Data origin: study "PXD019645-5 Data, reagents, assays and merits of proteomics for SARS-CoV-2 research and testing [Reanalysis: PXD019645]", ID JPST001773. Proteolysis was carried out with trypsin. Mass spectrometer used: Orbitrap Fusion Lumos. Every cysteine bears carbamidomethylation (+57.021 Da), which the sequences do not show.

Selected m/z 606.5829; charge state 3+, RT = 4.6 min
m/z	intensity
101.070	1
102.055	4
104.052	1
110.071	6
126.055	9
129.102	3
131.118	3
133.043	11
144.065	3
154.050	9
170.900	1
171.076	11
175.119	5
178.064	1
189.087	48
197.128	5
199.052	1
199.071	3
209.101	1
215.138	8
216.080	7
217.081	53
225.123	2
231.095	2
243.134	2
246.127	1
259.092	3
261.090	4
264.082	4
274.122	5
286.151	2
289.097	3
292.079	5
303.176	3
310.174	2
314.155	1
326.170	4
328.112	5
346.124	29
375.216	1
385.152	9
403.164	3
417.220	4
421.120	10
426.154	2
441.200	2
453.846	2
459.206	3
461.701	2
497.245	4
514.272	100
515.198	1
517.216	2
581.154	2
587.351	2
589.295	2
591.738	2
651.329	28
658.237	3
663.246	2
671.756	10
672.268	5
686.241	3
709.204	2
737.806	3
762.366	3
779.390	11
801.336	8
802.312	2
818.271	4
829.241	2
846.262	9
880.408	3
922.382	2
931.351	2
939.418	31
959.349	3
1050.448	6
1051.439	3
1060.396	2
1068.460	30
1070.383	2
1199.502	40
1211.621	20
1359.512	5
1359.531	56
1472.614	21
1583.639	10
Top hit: SEELCMECQHPNQR, probability 99%
Elemental formula: C70H112N24O27S3; Theoretical neutral mass: 1816.7291 Da; Share of listed intensity explained: 81%; Backbone bonds with an ion: 12 of 13; Measured neutral mass: 1816.727 Da; Order not fixed by the main ion series: S1-E2
Ion assignments: 101.070 -> imm Q, 102.055 -> imm E, 104.052 -> imm M, 110.071 -> imm H, 133.043 -> imm C(cam), 175.119 -> y1, 189.087 -> a2, 199.071 -> b2-H2O, 215.138 -> int. EL-CO, 217.081 -> b2, 225.123 -> int. EL-H2O, 231.095 -> int. EE-CO, 243.134 -> int. EL, 246.127 -> int. LC-CO, 259.092 -> int. EE, 261.090 -> int. ME, 264.082 -> int. CM-CO, 274.122 -> int. LC, 286.151 -> y2-NH3, 289.097 -> int. CQ, 292.079 -> int. CM, 303.176 -> y2, 326.170 -> y5++, 328.112 -> b3-H2O, 346.124 -> b3, 385.152 -> int. ELC-H2O, 403.164 -> int. ELC, 417.220 -> y3, 421.120 -> int. CME, 426.154 -> int. CQH, 441.200 -> b4-H2O, 459.206 -> b4, 461.701 -> y7-NH3++, 497.245 -> y4-NH3, 514.272 -> y4, 581.154 -> int. CMEC, 591.738 -> y9-NH3++, 651.329 -> y5, 671.756 -> y10-NH3++, 762.366 -> y6-NH3, 779.390 -> y6, 801.336 -> y12++, 922.382 -> y7-NH3, 939.418 -> y7, 1050.448 -> y8-H2O, 1051.439 -> y8-NH3, 1068.460 -> y8, 1199.502 -> y9, 1359.531 -> y10, 1472.614 -> y11, 1583.639 -> y12-H2O